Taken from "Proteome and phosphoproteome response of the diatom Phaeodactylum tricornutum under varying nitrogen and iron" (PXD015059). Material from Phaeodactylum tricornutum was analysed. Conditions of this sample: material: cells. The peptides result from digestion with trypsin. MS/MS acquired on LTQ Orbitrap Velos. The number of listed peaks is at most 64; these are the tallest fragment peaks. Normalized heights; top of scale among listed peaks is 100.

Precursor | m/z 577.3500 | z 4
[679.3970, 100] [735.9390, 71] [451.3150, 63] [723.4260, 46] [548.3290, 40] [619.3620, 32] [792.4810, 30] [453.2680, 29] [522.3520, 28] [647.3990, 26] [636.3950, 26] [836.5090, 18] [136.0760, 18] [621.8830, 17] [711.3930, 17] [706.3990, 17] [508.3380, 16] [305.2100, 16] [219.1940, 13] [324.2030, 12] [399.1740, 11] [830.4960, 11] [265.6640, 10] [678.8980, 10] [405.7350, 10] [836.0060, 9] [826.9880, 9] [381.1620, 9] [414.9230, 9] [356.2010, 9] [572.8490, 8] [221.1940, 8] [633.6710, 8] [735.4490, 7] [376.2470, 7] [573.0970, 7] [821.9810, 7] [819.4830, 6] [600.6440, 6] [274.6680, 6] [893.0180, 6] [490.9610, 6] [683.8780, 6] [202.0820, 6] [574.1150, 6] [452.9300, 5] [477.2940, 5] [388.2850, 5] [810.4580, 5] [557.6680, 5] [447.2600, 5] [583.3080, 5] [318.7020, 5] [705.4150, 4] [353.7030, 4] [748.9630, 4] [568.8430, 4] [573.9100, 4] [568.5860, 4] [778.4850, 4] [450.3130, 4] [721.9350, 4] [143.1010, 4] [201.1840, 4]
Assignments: y1 +K[+304.2054] (451.32), y2 +A (522.35), y3 +N (636.40), y3++ (318.70), y4 +S (723.43), y5 +L (836.51), y8++ +K[+304.2054]DL (748.96), y9++ +Y (830.50), b1 +[+304.2054]-A (376.25), b2 +T (477.29), b3 +A (548.33), b4 +V (647.40), b5 +Y (810.46), b6++ +K[+304.2054] (621.88), b7++ +D (679.40), b8++ +L (735.94), b9++ +L (792.48), b11++ +SN (893.02), y3-NH3 (619.36), y4-H2O (705.42), y4-NH3 (706.40), y4-NH3++ (353.70), y5-NH3 (819.48), y9-NH3++ (821.98), b10-H2O++ (826.99), precursor-H2O++++ (572.85), precursor-NH3++++ (573.10), internal-SN (202.08), internal-YK[+304.2054]D (711.39), Imm-Y (136.08), intact tag (305.21)
Possible peptides:
1) [+304.2054]-ATAVYK[+304.2054]DLLSNAK[+304.2054]: secure, 99%
Modifications: an iTRAQ 8-plex tag on the N-terminus, an iTRAQ 8-plex tag on K6 and an iTRAQ 8-plex tag on K13 | Theoretical neutral mass: 2305.3774 Da | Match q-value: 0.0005